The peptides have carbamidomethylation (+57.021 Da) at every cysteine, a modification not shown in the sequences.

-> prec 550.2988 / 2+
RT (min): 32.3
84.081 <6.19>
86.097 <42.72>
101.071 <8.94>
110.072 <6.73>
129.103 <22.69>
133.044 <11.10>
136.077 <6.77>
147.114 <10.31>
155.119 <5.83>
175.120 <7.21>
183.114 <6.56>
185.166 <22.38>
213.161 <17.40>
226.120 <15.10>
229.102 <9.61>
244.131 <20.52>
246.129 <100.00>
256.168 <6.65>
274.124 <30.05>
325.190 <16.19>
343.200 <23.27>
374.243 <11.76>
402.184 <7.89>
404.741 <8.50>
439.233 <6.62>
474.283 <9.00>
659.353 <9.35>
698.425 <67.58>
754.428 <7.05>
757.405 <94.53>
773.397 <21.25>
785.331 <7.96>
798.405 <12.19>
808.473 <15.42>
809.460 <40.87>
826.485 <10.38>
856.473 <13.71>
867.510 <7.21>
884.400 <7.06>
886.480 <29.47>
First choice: DKVPADWIR
Est. probability: 0.95
Mods: none
Elemental formula: C50H78N14O14
Precursor error: +0.8 ppm
Matched intensity: 32%
Backbone bonds with an ion: 4 of 8
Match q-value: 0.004
Protein match: DNA mismatch repair protein MutS (mutS, A0A2M8TPR1)
Position in protein: 497-505
Observed mass: 1098.583 Da
Order taken from the database: D1-K2, P4-D6, W7-I8
Peaks accounted for: 175.120 [y1]; 474.283 [y3]; 757.405 [y6]; 856.473 [y7]; 244.131 [b2]; 343.200 [b3]; 226.120 [b2-H2O]; 325.190 [b3-H2O]; 84.081 [imm. K-NH3]; 86.097 [imm. L/I]

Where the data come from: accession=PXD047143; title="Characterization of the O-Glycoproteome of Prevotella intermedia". The biological source of the sample is Prevotella intermedia ATCC 25611 = DSM 20706. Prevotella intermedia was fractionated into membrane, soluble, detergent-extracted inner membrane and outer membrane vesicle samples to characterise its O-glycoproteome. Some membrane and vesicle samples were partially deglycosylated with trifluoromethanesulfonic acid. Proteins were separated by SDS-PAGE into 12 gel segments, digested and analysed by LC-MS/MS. Experimental condition: strain: ATCC 25611. Digestion enzyme: trypsin. Measured on Orbitrap Fusion Lumos.